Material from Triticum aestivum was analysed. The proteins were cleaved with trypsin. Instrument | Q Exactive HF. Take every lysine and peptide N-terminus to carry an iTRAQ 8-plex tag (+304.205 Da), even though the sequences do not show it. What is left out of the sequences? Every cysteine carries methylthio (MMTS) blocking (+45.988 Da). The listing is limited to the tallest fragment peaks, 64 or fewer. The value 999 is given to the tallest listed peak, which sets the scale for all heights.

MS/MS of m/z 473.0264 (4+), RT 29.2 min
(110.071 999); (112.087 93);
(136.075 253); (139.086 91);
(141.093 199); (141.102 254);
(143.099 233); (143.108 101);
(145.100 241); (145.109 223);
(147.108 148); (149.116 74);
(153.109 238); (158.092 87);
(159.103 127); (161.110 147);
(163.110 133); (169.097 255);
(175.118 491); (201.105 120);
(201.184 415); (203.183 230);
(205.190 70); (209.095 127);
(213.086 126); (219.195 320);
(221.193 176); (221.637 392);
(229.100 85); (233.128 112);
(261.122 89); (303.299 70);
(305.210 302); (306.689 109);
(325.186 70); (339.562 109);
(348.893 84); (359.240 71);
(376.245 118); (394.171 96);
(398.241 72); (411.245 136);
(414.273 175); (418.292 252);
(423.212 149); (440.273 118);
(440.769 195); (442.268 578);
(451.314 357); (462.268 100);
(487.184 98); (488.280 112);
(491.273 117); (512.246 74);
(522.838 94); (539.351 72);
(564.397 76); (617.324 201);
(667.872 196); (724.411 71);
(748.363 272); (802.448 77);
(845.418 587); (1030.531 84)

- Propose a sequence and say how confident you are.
  HIGKPMEEIAR [99%]

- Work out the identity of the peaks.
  {"imm. H": 110.071, "imm. R-NH3": 112.087, "y1-NH3": 158.092, "y1": 175.118, "b1²⁺": 221.637, "whole tag": 305.210, "b3²⁺": 306.689, "b4³⁺": 348.893, "y3": 359.240, "a1": 414.273, "y7²⁺": 423.212, "b1": 442.268, "internal-PMEE": 487.184, "y4": 488.280, "b4²⁺": 522.838, "y5": 617.324, "y9²⁺": 667.872, "y10²⁺": 724.411, "y6": 748.363, "y7": 845.418}

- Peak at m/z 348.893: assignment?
  That peak, m/z 348.893, is b4³⁺: the first 4 residues (HIGK), charge 3+.

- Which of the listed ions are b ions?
  b1, b3 and b4.

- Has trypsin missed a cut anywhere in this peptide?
  No site was missed.

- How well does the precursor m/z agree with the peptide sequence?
  Theoretical m/z = 473.0276, thus error = -2.6 ppm.